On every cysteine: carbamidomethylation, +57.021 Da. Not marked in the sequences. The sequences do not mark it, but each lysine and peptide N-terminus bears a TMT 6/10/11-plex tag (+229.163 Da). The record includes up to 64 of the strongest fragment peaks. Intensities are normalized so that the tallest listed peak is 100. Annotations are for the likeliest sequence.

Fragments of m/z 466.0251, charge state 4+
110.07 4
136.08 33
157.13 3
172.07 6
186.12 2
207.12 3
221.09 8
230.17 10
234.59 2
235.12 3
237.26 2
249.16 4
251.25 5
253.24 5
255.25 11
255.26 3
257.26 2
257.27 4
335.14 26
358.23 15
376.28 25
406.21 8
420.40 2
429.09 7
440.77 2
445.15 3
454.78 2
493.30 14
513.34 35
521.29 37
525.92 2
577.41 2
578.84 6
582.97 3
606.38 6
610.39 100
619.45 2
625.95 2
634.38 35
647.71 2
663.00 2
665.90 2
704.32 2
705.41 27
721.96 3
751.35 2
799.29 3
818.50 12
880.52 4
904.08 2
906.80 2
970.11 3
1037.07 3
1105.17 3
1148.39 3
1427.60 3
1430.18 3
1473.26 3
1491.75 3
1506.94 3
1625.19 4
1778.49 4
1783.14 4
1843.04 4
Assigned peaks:
376.28,y1 +K
513.34,y2 +H
610.39,y3 +P
880.52,y6 +GNV
440.77,y6 2+
578.84,y8 2+ +LY
358.23,b2 +AG
521.29,b3 +Y
634.38,b4 +L
705.41,b5 +A
818.50,b6 +L
493.30,a3
606.38,a4
172.07,internal-GN
207.12,internal-PH-CO
221.09,internal-GY
235.12,internal-PH
335.14,internal-YGN
110.07,imm(H)
136.08,imm(Y)
230.17,intact tag
Candidates:
- AGYLALYGNVPHK: 99%
Mods: only the fixed ones
Chemical formula: C82[13C]8H139N19[15N]2O21
Explained intensity: 74%
Backbone bonds with an ion: 9 of 12

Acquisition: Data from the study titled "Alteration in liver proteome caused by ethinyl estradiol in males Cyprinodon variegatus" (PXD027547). Source species: Cyprinodon variegatus. The proteins had been digested by trypsin. Acquisition instrument: LTQ Orbitrap Elite.